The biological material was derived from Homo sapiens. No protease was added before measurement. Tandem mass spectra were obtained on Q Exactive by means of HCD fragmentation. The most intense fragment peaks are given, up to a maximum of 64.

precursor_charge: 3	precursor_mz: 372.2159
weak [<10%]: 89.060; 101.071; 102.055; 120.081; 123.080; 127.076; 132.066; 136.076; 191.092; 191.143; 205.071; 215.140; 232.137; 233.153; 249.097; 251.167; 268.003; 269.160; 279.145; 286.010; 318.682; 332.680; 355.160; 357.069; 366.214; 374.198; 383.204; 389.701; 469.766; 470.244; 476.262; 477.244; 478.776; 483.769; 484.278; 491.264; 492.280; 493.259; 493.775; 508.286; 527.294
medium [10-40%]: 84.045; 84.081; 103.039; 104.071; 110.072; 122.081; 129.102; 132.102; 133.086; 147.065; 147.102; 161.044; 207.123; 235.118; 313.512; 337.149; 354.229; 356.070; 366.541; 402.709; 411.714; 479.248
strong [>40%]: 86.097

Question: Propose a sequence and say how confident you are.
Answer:
1. KEIHIQPHL (99%)

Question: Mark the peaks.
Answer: y1 at 132.102, y2 at 269.160, y3 at 366.214, y8++ at 493.775, b4 at 508.286, b8++ at 492.280, y4-H2O at 476.262, y4-NH3 at 477.244, b4-NH3 at 491.264, p-NH3+++ at 366.541, immonium E-H2O at 84.045, immonium K-NH3 at 84.081, immonium L/I at 86.097, immonium Q at 101.071, immonium E at 102.055, immonium H at 110.072